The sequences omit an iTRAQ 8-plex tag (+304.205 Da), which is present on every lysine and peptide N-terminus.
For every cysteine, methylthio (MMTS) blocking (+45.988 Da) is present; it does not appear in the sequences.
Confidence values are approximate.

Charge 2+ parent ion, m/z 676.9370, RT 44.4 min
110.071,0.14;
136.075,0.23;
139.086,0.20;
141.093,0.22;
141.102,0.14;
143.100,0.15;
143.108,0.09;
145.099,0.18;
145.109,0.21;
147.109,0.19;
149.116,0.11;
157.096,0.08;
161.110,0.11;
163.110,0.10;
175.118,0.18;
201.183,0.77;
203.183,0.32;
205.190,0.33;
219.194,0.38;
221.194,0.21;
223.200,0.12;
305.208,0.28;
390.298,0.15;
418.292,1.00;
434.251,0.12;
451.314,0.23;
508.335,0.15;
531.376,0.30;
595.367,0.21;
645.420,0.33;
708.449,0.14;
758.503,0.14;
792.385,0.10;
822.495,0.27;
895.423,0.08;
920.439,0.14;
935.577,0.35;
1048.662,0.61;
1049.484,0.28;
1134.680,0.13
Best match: LINLSGK
Conf.: 99%
PTMs: only the fixed ones | Molecular formula: C47[13C]14H109N15[15N]2O16 | Matched intensity: 38% | Cleavages seen: 6 of 6 | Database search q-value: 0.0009 | Source protein: Photosystem II CP43 reaction center protein (psbC, Q9XPS4) | Position in protein: 42-48 | Organism: Triticum aestivum
Marked peaks: b1 418.292 | y6 935.577 | b3 645.420 | b2 531.376 | cleaved tag 305.208 | y5 822.495 | y1 451.314 | y3 595.367 | y2 508.335 | a1 390.298 | b4 758.503 | y4 708.449

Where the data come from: The sample comes from Triticum aestivum. Recorded for this sample: strain: near-isogenic line pair qDSI.4B.1-8; material: flag leaf; time: 7 days after anthesis; fraction: 8. The protease used was trypsin. Recorded on Q Exactive HF.